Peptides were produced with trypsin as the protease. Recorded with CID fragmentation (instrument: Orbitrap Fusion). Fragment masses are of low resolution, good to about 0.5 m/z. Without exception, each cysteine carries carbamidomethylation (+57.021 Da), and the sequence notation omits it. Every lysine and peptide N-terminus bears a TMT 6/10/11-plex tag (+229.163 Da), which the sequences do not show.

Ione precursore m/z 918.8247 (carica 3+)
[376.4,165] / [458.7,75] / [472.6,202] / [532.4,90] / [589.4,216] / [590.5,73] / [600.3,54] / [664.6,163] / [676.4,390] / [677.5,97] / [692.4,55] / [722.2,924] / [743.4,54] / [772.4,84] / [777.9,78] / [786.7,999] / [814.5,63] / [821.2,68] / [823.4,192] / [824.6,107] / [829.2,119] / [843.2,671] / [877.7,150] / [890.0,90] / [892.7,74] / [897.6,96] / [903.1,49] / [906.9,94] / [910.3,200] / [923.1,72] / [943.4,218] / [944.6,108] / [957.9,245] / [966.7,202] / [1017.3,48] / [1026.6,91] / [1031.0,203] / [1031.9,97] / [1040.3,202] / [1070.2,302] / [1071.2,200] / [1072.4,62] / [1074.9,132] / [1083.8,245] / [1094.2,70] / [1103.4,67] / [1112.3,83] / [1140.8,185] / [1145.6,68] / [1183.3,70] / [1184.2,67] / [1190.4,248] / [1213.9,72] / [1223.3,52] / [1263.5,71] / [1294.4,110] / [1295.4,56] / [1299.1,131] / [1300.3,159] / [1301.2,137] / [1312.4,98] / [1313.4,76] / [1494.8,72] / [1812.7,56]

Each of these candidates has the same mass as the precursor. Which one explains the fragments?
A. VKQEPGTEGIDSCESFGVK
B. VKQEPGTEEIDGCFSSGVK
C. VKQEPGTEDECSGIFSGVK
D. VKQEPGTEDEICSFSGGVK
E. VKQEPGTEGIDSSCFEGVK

Choice D, VKQEPGTEDEICSFSGGVK. Matched b and y fragment ions: 15 for A, 17 for B, 19 for C, 27 for D and 15 for E.

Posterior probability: 99%
Interpreted peaks:
376.4 → y1
472.6 → b4²⁺
532.4 → y3
589.4 → y4
590.5 → y4 isotope
664.6 → b8²⁺
676.4 → y5
677.5 → y5 isotope
722.2 → b9²⁺
786.7 → b10²⁺
814.5 → b3
823.4 → y6
824.6 → y6 isotope
829.2 → y13²⁺
843.2 → b11²⁺
906.9 → y15²⁺
910.3 → y7
923.1 → b12²⁺
943.4 → b4
957.9 → b13-NH3²⁺ or b13-H2O²⁺
966.7 → b13²⁺
1031.0 → b14-H2O²⁺
1040.3 → b14²⁺ or b5
1070.2 → y8
1071.2 → y8 isotope
1074.9 → b15-H2O²⁺ or b15-NH3²⁺
1083.8 → b15²⁺
1112.3 → b16²⁺
1140.8 → b17²⁺
1190.4 → b18²⁺
1213.9 → y18²⁺
1312.4 → y10
1313.4 → y10 isotope